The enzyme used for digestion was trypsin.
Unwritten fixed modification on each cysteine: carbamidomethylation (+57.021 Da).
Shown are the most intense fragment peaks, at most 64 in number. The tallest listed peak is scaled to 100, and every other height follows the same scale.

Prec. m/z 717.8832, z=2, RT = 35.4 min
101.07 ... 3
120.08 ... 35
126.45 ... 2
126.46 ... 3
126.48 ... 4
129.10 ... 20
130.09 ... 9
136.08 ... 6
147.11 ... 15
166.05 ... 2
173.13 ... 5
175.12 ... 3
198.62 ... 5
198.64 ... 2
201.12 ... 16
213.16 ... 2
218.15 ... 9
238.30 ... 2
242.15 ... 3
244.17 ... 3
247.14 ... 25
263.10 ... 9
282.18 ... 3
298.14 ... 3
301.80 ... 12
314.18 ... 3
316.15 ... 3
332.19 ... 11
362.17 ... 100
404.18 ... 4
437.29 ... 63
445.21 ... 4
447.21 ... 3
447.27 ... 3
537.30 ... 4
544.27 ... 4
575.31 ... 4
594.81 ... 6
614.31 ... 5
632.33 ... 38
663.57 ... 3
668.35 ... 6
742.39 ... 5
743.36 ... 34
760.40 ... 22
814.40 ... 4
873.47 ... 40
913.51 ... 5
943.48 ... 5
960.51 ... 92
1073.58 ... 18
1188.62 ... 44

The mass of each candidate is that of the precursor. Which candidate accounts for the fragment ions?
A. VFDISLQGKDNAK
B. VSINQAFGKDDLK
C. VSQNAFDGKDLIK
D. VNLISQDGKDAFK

The answer is A.

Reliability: 99%
What each peak is:
* 101.07 = immonium Q
* 120.08 = immonium F
* 129.10 = y1-18
* 130.09 = y1-17
* 147.11 = y1
* 201.12 = y2-17
* 218.15 = y2
* 242.15 = LQ internal
* 247.14 = b2
* 263.10 = FD internal
* 298.14 = DIS-18 internal
* 314.18 = y3-18
* 316.15 = DIS internal
* 332.19 = y3
* 362.17 = b3
* 537.30 = y10^2
* 544.27 = b5-18
* 575.31 = y5
* 594.81 = y11^2
* 632.33 = y6
* 668.35 = y12^2
* 742.39 = y7-18
* 743.36 = y7-17
* 760.40 = y7
* 873.47 = y8
* 943.48 = y9-17
* 960.51 = y9
* 1073.58 = y10
* 1188.62 = y11